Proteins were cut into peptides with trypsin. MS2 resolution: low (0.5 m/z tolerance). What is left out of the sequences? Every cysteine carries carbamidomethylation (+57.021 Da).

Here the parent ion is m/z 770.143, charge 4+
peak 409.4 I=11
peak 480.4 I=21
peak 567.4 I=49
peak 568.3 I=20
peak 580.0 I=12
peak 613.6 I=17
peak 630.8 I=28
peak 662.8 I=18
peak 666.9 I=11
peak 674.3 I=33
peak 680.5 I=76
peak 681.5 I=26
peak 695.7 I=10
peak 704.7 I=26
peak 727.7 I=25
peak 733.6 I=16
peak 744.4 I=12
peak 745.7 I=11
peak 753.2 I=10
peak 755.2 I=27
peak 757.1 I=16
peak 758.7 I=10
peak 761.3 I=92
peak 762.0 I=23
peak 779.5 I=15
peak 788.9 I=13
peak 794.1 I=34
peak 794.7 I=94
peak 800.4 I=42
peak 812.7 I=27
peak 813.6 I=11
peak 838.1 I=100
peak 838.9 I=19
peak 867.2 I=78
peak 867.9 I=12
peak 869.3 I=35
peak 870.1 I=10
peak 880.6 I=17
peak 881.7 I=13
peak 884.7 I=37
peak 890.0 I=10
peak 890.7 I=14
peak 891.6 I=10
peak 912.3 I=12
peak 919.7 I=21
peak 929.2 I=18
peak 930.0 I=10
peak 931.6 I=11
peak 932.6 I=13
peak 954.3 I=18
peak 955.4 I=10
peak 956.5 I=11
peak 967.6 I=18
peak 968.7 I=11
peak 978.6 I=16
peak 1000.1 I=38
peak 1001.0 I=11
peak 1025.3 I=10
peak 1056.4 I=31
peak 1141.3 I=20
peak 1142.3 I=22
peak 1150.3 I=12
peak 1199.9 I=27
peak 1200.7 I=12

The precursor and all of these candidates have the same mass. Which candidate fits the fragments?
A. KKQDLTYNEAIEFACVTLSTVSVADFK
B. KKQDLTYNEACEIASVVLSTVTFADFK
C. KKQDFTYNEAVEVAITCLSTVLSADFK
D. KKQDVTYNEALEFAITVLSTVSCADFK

Chosen: C (KKQDFTYNEAVEVAITCLSTVLSADFK).

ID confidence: high
Assigned peaks:
ion	m/z
b22 3+	838.1
b23 3+	867.2
y6	680.5
y5	567.4
b21 3+	800.4
b15 2+	869.3
b18 2+	1056.4
b14 2+	812.7
b21 2+	1199.9
y6 isotope	681.5
b16 2+	919.7
y4	480.4
b20-H2O 2+	1141.3
y5 isotope	568.3
y9	967.6
b10 2+ or b16 3+	613.6
y8	880.6
y7	779.5
b20 2+	1150.3
y9 isotope	968.7
y3	409.4